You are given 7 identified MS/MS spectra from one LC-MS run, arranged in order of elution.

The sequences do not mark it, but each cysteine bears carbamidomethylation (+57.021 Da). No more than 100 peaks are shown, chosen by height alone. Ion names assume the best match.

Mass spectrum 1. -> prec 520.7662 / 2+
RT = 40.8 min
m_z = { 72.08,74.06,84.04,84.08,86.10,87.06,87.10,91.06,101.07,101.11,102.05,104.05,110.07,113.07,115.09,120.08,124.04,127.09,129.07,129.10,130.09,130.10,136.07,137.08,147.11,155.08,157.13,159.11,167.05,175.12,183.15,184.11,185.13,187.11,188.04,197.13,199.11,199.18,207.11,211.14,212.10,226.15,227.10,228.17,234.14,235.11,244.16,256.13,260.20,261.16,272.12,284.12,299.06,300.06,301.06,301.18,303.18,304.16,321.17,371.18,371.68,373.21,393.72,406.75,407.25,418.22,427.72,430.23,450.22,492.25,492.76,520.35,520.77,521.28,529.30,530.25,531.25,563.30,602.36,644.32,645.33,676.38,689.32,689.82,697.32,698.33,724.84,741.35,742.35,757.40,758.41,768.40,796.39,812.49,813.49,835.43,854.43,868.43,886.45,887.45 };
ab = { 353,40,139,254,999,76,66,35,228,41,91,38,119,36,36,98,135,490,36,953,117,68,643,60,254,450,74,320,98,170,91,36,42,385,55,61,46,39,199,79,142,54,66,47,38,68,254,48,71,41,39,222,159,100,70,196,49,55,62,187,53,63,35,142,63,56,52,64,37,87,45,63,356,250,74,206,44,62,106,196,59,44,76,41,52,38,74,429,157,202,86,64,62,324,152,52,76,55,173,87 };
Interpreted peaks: 72.08 is immonium V | 84.04 is immonium E-H2O | 84.08 is immonium K-NH3 | 86.10 is immonium L/I | 87.10 is immonium L/I isotope | 101.11 is immonium K | 102.05 is immonium E | 127.09 is a2 | 129.10 is y1-H2O | 130.09 is y1-NH3 | 130.10 is y1-H2O isotope | 147.11 is y1 | 155.08 is b2 | 226.15 is y2-H2O | 244.16 is y2 | 256.13 is a3 | 284.12 is b3 | 301.18 is y3 | 430.23 is y4 | 492.25 is y9 2+ | 492.76 is y9 2+ isotope | 529.30 is y5 | 644.32 is y6 | 645.33 is y6 isotope | 757.40 is y7 | 758.41 is y7 isotope | 868.43 is y8-H2O | 886.45 is y8 | 887.45 is y8 isotope
Top hit: GPEIDVEGPK, almost certain, 99%
Mods: none
Formula: C45H73N11O17
Mass error: -0.7 ppm
Bond coverage: 9 of 9
Observed mass: 1039.518 Da

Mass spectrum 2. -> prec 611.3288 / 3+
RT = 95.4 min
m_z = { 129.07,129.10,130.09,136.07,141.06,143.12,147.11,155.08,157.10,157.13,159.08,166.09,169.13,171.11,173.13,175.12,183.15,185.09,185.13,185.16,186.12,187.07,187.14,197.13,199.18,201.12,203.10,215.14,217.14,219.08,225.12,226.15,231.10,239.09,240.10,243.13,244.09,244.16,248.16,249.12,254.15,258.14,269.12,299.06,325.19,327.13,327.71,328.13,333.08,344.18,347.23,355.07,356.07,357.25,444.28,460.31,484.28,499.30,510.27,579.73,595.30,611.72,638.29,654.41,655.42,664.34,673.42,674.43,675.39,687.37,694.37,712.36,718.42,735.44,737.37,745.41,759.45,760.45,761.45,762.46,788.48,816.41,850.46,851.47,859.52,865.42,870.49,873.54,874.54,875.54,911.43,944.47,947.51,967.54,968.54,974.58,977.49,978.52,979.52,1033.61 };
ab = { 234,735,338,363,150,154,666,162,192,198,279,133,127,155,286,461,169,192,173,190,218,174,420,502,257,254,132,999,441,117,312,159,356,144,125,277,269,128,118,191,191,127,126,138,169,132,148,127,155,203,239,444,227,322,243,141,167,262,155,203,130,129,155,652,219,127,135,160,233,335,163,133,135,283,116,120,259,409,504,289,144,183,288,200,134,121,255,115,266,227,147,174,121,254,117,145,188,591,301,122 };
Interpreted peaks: 129.10 is y1-H2O | 130.09 is y1-NH3 | 147.11 is y1 | 327.71 is y6 2+ | 357.25 is y3 | 444.28 is y4 | 484.28 is y9 2+ | 510.27 is b4 | 654.41 is y6 | 655.42 is y6 isotope | 664.34 is b6 | 865.42 is b8 | 870.49 is y8 | 967.54 is y9 | 968.54 is y9 isotope
Top hit: KFSFPGNSPSEPISPLK, highly likely, 90%
Mods: none
Formula: C85H130N20O25
Mass error: +7.1 ppm
Bond coverage: 8 of 16
Observed mass: 1830.965 Da

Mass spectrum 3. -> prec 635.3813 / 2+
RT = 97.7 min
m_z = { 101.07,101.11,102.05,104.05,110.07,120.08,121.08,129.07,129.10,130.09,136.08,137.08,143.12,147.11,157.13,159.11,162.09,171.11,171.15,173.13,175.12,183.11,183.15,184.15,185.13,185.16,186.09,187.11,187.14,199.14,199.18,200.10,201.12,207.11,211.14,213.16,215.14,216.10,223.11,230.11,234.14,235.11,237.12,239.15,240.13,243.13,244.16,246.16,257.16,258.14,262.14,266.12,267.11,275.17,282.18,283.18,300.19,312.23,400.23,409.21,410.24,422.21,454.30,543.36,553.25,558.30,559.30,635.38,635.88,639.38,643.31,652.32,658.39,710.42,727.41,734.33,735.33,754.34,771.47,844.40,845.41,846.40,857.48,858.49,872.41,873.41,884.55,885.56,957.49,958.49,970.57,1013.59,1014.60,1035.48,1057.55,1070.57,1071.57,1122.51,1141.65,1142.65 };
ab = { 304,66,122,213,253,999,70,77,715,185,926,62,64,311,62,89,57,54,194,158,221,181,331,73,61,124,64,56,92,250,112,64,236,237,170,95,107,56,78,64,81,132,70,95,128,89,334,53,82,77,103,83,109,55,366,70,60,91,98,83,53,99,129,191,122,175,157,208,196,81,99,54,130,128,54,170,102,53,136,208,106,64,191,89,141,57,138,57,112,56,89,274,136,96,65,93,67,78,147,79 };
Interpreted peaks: 101.07 is immonium Q | 101.11 is a1 | 102.05 is immonium E | 175.12 is y1 | 239.15 is b2-H2O | 240.13 is b2-NH3 | 246.16 is y2 | 257.16 is b2 | 543.36 is y5 | 635.38 is parent 2+ | 635.88 is parent 2+ isotope | 658.39 is y6 | 771.47 is y7 | 884.55 is y8 | 885.56 is y8 isotope | 1013.59 is y9 | 1014.60 is y9 isotope | 1141.65 is y10 | 1142.65 is y10 isotope
Top hit: KQELIDALIAR, highly likely, 90%
Mods: none
Formula: C56H100N16O17
Mass error: +2.2 ppm
Bond coverage: 8 of 10
Observed mass: 1268.748 Da
Probably mixed in: VTVLFAGQPIPK, 2+, precursor 635.38. Ions: 147.11 is y1 | 201.12 is b2 | 244.16 is y2 | 300.19 is b3 | 454.30 is y4 | 639.38 is y6 | 710.42 is y7 | 857.48 is y8 | 970.57 is y9

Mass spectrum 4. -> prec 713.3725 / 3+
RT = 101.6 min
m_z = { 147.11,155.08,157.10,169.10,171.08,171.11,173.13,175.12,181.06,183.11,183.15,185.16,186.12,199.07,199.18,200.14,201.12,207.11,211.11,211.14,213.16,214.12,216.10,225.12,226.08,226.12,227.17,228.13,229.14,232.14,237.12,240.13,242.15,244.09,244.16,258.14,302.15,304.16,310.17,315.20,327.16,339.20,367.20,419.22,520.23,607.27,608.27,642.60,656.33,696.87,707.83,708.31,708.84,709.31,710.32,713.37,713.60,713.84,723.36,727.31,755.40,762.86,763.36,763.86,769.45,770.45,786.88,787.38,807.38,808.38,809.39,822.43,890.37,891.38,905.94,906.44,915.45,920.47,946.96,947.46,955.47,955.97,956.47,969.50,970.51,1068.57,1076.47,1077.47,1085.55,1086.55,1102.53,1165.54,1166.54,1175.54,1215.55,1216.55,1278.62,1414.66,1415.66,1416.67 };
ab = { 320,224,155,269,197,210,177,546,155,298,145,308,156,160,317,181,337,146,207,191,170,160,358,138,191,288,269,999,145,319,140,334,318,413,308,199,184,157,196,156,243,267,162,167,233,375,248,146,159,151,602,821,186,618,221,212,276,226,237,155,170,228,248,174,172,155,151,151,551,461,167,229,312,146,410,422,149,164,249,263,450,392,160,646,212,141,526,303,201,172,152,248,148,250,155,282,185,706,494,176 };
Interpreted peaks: 175.12 is y1 | 200.14 is a2 | 211.11 is b2-NH3 | 228.13 is b2 | 229.14 is b2 isotope | 232.14 is y2 | 240.13 is PAA internal | 242.15 is AAV internal | 258.14 is AVS internal | 310.17 is b3-NH3 | 339.20 is LQP internal | 367.20 is b4-NH3 | 707.83 is y13 2+ | 713.37 is parent 3+ | 727.31 is y6 | 762.86 is y14-H2O 2+ | 763.36 is y14-NH3 2+ | 763.86 is y14-NH3 2+ isotope | 890.37 is y7 | 1076.47 is y9 | 1077.47 is y9 isotope | 1175.54 is y10 | 1414.66 is y13 | 1415.66 is y13 isotope | 1416.67 is y13 2nd isotope
Top hit: LNVGVLQPAAVSVYEHNDGR, almost certain, 99%
Mods: none
Formula: C93H148N28O30
Mass error: +1.9 ppm
Bond coverage: 8 of 19
Observed mass: 2137.096 Da

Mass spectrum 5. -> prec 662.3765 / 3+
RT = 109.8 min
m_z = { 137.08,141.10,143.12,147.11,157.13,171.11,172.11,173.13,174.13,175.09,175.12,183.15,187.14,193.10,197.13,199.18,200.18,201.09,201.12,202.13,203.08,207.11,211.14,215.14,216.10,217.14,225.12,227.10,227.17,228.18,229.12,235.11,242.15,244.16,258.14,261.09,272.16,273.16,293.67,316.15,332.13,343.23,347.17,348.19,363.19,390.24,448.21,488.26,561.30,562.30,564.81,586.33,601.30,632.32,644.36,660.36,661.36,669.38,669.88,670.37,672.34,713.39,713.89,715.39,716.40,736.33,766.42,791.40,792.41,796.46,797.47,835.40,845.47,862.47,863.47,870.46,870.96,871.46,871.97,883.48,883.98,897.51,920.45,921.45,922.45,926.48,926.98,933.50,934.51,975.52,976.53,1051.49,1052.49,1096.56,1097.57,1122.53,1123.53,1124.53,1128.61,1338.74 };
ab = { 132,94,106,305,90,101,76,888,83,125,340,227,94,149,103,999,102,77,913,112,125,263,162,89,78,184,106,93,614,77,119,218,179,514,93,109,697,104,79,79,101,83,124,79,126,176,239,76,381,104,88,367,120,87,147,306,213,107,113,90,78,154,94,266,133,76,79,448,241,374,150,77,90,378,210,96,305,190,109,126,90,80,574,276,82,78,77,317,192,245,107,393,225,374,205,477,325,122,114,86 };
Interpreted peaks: 141.10 is a2 | 175.12 is y1 | 293.67 is y6 2+ | 488.26 is b9 2+ | 586.33 is y6 | 796.46 is y8 | 797.47 is y8 isotope | 897.51 is y9 | 975.52 is b9 | 976.53 is b9 isotope
Top hit: APVDRPLPEITPLPGSLGR, highly likely, 90%
Mods: none
Formula: C89H149N25O26
Mass error: -1.5 ppm
Bond coverage: 5 of 18
Observed mass: 1984.108 Da

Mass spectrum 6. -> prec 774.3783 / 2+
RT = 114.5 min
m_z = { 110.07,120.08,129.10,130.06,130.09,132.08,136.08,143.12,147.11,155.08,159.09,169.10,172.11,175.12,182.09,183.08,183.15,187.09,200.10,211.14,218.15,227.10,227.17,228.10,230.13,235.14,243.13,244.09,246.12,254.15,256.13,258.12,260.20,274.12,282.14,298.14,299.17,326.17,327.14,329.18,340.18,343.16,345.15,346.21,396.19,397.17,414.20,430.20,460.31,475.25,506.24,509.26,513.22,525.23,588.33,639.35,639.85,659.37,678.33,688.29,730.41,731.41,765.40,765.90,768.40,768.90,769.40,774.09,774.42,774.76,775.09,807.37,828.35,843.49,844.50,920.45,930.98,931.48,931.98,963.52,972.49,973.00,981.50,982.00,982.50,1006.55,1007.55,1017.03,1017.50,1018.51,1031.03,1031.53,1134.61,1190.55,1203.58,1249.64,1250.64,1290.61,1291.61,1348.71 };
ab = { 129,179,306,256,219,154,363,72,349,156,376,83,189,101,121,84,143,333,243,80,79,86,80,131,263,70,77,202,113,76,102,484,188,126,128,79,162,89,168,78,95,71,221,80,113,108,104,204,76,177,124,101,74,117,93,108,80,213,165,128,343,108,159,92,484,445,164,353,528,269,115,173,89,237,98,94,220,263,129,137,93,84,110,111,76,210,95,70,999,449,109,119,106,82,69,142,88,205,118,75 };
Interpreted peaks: 129.10 is y1-H2O | 130.09 is y1-NH3 | 147.11 is y1 | 159.09 is immonium W | 230.13 is a2 | 258.12 is b2 | 327.14 is b3-H2O | 340.18 is PIE internal | 345.15 is b3 | 506.24 is y4 | 509.26 is y9 2+ | 513.22 is b4-H2O | 678.33 is y6 | 807.37 is y7 | 920.45 is y8 | 1017.50 is y9 | 1018.51 is y9 isotope | 1203.58 is y10 | 1290.61 is y11 | 1291.61 is y11 isotope
Top hit: AWSWPIETATEEK, highly likely, 90%
Mods: none
Formula: C71H102N16O23
Mass error: +7.5 ppm
Bond coverage: 8 of 12
Observed mass: 1546.742 Da

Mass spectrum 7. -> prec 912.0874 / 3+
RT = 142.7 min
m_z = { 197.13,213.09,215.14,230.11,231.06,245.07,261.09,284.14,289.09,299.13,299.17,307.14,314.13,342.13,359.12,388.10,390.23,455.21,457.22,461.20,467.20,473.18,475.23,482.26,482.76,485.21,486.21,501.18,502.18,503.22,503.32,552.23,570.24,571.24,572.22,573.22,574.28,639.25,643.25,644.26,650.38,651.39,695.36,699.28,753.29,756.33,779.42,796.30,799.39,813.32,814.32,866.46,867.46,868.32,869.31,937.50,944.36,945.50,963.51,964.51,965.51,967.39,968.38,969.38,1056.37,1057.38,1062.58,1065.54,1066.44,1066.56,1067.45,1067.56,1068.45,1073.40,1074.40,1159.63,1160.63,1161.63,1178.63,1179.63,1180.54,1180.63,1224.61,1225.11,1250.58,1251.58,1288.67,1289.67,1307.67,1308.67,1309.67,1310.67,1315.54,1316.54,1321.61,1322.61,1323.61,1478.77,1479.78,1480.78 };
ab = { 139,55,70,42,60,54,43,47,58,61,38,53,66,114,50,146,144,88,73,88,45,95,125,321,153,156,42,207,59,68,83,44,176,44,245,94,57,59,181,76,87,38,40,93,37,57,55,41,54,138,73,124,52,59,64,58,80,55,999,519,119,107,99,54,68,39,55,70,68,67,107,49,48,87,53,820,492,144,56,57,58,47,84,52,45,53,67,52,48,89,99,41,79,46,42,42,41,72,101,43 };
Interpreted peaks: 230.11 is b3 | 299.13 is b4-H2O | 314.13 is PSE internal | 342.13 is PDE internal | 359.12 is DEN internal | 390.23 is y4 | 455.21 is PDEL internal | 461.20 is PSEF internal | 473.18 is DELD internal | 475.23 is a5 | 482.26 is y9 2+ | 482.76 is y9 2+ isotope | 485.21 is b5-H2O | 486.21 is b5-H2O isotope | 503.22 is b5 | 503.32 is y5 | 570.24 is PDELD internal | 571.24 is PDELD internal isotope | 574.28 is PSEFI internal | 650.38 is y6 | 651.39 is y6 isotope | 699.28 is PDELDE internal | 779.42 is y7 | 866.46 is y8 | 867.46 is y8 isotope | 945.50 is y9-H2O | 963.51 is y9 | 964.51 is y9 isotope | 965.51 is y9 2nd isotope | 1062.58 is y10 | 1159.63 is y11 | 1160.63 is y11 isotope | 1161.63 is y11 2nd isotope | 1288.67 is y12 | 1289.67 is y12 isotope | 1315.54 is b12 | 1316.54 is b12 isotope
Top hit: AASSWPDELDENMEPVPSEFIGSVK, almost certain, 99%
Mods: none
Formula: C120H180N28O43S
Mass error: -2.8 ppm
Bond coverage: 12 of 24
Observed mass: 2733.240 Da

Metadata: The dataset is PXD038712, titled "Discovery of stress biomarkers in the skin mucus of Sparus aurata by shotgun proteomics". The sample was sourced from Sparus aurata. Experimental condition: material: skin mucus; treatment: hypoxia. Protein cleavage by trypsin. Instrument: Q Exactive.